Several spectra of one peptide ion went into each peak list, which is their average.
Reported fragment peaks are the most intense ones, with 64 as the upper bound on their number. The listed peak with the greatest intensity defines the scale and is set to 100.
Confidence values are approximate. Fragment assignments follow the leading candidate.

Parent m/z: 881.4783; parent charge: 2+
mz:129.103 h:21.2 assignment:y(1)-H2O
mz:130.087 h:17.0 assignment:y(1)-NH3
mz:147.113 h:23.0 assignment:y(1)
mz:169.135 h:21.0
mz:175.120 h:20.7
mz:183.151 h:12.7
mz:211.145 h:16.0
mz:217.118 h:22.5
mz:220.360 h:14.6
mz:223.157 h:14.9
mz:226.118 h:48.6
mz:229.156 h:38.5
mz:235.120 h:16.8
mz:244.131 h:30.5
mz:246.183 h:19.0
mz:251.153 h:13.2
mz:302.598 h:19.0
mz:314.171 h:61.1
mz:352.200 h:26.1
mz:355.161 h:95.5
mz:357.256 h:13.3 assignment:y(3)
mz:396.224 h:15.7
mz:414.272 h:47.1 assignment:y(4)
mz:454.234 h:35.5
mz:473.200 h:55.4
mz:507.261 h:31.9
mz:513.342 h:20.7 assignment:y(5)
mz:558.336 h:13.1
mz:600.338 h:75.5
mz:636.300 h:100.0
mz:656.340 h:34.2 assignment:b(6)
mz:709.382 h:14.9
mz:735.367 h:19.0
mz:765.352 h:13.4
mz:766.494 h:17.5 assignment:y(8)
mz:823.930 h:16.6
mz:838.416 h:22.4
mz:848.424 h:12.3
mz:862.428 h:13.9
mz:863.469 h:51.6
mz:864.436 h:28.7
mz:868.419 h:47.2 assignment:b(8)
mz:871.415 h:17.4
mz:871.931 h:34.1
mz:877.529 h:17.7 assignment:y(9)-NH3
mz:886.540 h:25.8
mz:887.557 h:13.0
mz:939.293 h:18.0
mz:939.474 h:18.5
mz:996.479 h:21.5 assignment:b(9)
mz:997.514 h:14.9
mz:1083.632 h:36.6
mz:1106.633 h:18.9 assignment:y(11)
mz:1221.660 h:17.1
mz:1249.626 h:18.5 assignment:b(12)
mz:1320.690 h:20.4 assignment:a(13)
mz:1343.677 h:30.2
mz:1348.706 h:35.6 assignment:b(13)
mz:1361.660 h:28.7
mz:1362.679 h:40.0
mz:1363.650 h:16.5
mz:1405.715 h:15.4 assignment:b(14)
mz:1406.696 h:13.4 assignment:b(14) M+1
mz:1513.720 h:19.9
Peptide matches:
#1 AREGIEPDQPGVVGPIK | 0.90
PTMs: none; Theoretical neutral mass: 1760.9421 Da; Intensity explained: 23%; Protein match: Aconitate hydratase B (acnB, P36683); Location: 205-221; Organism: Escherichia coli

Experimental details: Derived from Escherichia coli. Dissociation method: HCD.